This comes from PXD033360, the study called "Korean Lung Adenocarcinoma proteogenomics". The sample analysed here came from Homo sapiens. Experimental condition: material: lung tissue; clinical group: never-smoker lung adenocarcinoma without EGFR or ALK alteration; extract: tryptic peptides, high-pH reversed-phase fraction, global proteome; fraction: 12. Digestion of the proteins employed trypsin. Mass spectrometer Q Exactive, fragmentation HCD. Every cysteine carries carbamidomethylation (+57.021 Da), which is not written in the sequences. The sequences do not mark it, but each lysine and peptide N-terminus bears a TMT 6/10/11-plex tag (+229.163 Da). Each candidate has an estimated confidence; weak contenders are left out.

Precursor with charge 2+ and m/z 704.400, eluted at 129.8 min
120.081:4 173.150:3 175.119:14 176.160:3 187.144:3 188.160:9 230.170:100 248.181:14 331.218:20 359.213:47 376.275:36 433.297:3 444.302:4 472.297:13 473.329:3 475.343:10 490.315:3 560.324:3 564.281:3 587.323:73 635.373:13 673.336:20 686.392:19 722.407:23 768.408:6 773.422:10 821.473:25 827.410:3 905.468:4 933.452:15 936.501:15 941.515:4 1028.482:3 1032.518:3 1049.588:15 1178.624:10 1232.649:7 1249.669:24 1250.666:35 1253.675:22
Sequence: EIDVSCVK (firm, 99%)
Mods: only the fixed ones; Share of listed intensity explained: 68%; Bond coverage: 7 of 7
Annotation: {"230.170": "tag ion", "331.218": "a1", "359.213": "b1", "376.275": "y1", "444.302": "a2", "472.297": "b2", "475.343": "y2", "587.323": "b3", "635.373": "y3", "686.392": "b4", "722.407": "y4", "773.422": "b5", "821.473": "y5", "933.452": "b6", "936.501": "y6", "1032.518": "b7", "1049.588": "y7"}